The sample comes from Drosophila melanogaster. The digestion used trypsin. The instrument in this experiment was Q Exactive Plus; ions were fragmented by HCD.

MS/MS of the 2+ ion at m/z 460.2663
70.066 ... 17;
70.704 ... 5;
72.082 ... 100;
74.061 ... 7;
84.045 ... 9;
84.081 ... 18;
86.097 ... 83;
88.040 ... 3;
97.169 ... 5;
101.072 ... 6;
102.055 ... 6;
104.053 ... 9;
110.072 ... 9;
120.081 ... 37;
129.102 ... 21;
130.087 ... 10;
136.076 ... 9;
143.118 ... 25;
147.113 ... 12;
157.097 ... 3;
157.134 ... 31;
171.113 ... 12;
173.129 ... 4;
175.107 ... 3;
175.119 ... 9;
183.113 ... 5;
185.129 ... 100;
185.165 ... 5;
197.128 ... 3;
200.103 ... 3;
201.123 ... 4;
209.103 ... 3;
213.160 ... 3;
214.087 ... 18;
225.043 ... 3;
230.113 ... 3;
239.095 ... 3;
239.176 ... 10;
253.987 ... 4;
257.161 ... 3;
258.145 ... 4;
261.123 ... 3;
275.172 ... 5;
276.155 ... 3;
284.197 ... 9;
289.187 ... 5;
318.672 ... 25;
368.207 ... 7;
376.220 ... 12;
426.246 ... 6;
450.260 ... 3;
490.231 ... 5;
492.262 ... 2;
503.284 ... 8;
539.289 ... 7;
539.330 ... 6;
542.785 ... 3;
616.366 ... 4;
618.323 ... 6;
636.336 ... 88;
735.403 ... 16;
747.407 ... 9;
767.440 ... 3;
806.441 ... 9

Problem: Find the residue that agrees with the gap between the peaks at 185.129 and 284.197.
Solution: Here the gap is 99.068, a match for valine (V) with its residue mass of 99.068.

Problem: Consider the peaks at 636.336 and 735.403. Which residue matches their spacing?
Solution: The gap equals 99.067 and corresponds to valine (V), which has a residue mass of 99.068.

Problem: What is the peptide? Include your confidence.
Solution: LAVPYTQK
Estimated probability: 0.99

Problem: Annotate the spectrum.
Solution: 70.066 Imm-P | 72.082 Imm-V | 74.061 Imm-T | 84.045 Imm-Q-NH3 | 84.081 Imm-K-NH3 | 86.097 Imm-L/I | 101.072 Imm-Q | 129.102 y1-H2O | 130.087 y1-NH3 | 136.076 Imm-Y | 143.118 internal-AV-CO | 147.113 y1 | 157.134 a2 | 171.113 internal-AV | 185.129 b2 | 197.128 internal-VP | 230.113 internal-TQ | 257.161 y2-H2O | 258.145 y2-NH3 | 261.123 internal-PY | 275.172 y2 | 284.197 b3 | 318.672 y5++ | 368.207 y6++ | 376.220 y3 | 490.231 internal-PYTQ | 618.323 y5-H2O | 636.336 y5 | 735.403 y6 | 806.441 y7
Another precursor seems to contribute: FM(+15.99)TTDEVIHAAK (3+), giving 289.187 y3 | 426.246 y4 | 539.330 y5 | 767.440 y7